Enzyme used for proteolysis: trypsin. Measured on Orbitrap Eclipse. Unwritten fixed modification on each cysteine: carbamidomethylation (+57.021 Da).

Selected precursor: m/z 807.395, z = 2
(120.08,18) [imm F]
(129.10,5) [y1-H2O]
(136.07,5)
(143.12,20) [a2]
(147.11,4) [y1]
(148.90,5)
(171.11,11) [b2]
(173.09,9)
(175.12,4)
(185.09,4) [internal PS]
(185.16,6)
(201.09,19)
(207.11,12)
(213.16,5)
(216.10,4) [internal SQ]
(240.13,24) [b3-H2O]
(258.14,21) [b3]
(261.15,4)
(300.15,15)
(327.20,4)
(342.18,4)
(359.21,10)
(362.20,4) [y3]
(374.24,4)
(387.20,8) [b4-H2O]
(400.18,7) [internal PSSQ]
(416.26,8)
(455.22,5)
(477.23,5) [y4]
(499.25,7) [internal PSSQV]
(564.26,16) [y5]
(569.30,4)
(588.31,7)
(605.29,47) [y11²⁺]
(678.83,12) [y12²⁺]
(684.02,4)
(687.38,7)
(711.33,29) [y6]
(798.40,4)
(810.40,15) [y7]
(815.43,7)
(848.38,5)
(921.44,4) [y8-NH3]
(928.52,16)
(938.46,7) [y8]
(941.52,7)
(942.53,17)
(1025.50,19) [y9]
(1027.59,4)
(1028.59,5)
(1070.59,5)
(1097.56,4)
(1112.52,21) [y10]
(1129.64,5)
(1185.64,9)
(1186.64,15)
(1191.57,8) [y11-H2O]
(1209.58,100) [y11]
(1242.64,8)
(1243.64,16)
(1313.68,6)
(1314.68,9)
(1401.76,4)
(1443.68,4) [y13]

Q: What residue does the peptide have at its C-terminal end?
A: K = lysine.

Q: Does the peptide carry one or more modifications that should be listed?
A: None.

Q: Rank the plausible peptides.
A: GLSFPSSQVFSDNTK
Estimated confidence: 99%

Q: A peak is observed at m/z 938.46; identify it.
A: It is y8 at m/z 938.46: the last 8 residues (QVFSDNTK), charge 1+.

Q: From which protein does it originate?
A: Nitric oxide associated protein 1 (KIW84_075081, A0A9D5A0N9, Pisum sativum), residues 356 to 370.

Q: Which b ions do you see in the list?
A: b2 and b3.

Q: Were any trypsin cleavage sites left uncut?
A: None.